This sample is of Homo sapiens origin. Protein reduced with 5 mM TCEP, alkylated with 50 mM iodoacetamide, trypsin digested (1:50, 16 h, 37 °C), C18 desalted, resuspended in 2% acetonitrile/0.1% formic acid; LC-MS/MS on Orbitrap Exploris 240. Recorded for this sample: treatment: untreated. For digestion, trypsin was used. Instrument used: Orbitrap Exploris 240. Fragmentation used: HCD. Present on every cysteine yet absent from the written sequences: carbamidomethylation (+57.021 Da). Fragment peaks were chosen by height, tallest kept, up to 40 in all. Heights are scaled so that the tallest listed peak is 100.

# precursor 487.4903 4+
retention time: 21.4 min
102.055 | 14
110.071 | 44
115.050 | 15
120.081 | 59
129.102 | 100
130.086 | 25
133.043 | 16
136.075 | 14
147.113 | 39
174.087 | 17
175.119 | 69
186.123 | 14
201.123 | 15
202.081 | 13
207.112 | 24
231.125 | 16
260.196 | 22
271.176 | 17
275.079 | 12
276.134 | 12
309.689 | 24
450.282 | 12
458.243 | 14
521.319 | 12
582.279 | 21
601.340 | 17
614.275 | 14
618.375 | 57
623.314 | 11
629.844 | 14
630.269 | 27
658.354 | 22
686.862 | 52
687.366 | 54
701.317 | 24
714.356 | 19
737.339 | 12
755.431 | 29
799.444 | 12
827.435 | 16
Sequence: NSCNVGGGGGGFKHPAFKR 0.99
PTMs: only the fixed ones; Chemical formula: C83H127N29O24S; Monoisotopic mass: 1945.9329 Da; Share of listed intensity explained: 52%; Cleavages seen: 9 of 18; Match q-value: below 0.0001; Organism: Homo sapiens; Precursor neutral mass: 1945.932 Da; Residues the ladder does not order: N1-S2, C3-V5, G8-K13, F17-K18
Interpreted peaks:
110.071: imm(H)
115.050: internal GG
120.081: imm(F)
133.043: imm(C(cam))
174.087: a(2)
175.119: y(1)
202.081: b(2)
275.079: internal CN
309.689: y(5)^2
450.282: y(3)
458.243: y(14)^3
521.319: y(4)
618.375: y(5)
629.844: y(12)^2
658.354: y(13)^2
686.862: y(14)^2
687.366: y(14)^2 iso1
755.431: y(6)